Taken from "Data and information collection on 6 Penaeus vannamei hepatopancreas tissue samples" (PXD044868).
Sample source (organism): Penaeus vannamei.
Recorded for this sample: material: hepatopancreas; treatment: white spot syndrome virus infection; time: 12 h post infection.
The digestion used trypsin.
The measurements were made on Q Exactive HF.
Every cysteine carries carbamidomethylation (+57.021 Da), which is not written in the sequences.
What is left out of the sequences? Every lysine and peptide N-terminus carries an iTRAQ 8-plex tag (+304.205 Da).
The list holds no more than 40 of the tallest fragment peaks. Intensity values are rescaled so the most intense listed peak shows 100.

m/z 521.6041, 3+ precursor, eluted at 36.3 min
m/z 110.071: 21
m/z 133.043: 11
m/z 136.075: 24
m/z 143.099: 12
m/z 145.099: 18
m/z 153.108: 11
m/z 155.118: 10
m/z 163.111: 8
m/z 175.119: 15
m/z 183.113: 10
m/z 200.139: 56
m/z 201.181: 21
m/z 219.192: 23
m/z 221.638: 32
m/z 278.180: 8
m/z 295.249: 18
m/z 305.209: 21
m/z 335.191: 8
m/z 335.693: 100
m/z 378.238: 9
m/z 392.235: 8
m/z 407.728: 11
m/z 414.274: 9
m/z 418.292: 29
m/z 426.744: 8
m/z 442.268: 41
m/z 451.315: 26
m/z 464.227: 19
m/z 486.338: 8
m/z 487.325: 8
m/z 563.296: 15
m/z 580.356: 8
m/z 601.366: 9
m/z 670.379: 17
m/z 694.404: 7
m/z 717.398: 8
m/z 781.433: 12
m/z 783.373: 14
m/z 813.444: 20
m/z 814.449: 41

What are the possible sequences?
ICTTGYVTGMR, 0.99

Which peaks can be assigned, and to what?
- 133.043: Imm-C(cam)
- 136.075: Imm-Y
- 175.119: y(1)
- 418.292: b(1)
- 464.227: y(4)
- 563.296: y(5)
- 783.373: y(7)

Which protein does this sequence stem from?
Uncharacterized protein (C7M84_007383, A0A3R7QPS5), residues 310 to 320.

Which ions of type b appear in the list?
b1.

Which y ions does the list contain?
y1, y4, y5 and y7.